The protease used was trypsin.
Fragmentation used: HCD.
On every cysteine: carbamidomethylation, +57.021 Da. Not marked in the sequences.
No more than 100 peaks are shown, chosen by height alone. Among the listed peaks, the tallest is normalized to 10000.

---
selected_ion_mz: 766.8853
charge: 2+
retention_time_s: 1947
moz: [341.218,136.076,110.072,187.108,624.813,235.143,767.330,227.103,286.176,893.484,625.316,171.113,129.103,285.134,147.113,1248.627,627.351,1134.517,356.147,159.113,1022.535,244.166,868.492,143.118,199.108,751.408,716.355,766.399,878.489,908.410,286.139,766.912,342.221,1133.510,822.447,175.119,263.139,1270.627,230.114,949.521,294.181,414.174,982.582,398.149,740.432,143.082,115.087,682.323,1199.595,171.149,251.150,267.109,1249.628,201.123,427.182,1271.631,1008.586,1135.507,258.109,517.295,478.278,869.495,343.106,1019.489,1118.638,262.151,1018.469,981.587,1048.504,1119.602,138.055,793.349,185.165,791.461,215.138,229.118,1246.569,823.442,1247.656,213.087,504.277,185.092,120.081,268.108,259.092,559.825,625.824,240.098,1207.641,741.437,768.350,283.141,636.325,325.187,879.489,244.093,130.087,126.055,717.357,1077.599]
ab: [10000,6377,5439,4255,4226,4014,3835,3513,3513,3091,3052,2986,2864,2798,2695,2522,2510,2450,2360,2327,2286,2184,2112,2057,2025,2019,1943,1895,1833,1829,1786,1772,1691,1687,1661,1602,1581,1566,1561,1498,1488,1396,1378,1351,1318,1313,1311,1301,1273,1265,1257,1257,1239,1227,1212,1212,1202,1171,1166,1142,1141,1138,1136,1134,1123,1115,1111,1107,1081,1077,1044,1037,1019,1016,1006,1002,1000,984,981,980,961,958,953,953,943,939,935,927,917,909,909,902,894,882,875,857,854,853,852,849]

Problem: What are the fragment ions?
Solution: 110.072 (imm. H), 129.103 (y1-H2O), 130.087 (y1-NH3), 136.076 (imm. Y), 147.113 (y1), 235.143 (a2), 263.139 (b2), 627.351 (y5), 740.432 (y6), 741.437 (y6 iso1), 793.349 (b7), 868.492 (y7), 869.495 (y7 iso1), 1199.595 (y10), 1270.627 (y11), 1271.631 (y11 iso1)

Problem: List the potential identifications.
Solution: VYADDTQLTEHLK
Confidence: 99%
Apparently also in the isolation window: GLDPEEAASSVHPPK (2+), giving 171.113 (b2), 244.166 (y2), 286.139 (b3), 341.218 (y3), 478.278 (y4), 751.408 (y7), 822.447 (y8), 893.484 (y9), 1022.535 (y10), 1248.627 (y12)